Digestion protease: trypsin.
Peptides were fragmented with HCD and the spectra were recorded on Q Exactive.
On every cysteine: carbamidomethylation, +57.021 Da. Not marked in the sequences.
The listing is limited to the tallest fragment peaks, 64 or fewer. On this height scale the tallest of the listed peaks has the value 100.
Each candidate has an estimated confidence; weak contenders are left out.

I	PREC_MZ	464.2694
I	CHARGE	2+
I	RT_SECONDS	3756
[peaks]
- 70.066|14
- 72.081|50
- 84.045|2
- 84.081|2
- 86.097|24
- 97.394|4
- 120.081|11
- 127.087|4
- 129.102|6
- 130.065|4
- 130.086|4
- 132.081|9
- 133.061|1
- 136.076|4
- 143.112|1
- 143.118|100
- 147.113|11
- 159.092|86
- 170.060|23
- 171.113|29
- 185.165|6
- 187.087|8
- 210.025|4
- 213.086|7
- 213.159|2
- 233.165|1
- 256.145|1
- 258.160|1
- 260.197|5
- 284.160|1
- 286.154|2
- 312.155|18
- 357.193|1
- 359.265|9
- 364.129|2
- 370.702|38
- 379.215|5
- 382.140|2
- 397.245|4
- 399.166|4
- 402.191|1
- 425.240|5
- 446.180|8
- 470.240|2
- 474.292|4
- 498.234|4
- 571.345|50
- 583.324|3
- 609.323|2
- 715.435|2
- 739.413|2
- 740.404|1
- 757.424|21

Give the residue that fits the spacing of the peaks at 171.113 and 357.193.
The peaks are 186.080 apart, matching tryptophan (W) with residue mass 186.079.

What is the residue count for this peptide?
It contains 8 residues.

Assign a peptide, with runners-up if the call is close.
1. AVWPDVLK, 99%

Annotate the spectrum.
imm. P (70.07); imm. V (72.08); imm. K-NH3 (84.08); imm. L/I (86.10); y1-H2O (129.10); y1-NH3 (130.09); a2 (143.12); y1 (147.11); imm. W (159.09); b2 (171.11); int. VL-CO (185.17); int. PD (213.09); int. VL (213.16); int. VW-CO (258.16); y2 (260.20); int. VW (286.15); int. PDV (312.16); b3 (357.19); y3 (359.27); y6-NH3^2+ (370.70); y6^2+ (379.22); int. WPD (399.17); int. PDVL (425.24); y4 (474.29); int. VWPD (498.23); y5 (571.35); y6-H2O (739.41); y6-NH3 (740.40); y6 (757.42)

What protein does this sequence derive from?
L-rhamnose mutarotase (PLOB_00045875, A0ABN8N5M4), residues 33 to 40.

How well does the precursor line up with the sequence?
The computed m/z is 464.2686; the error is therefore +1.8 ppm.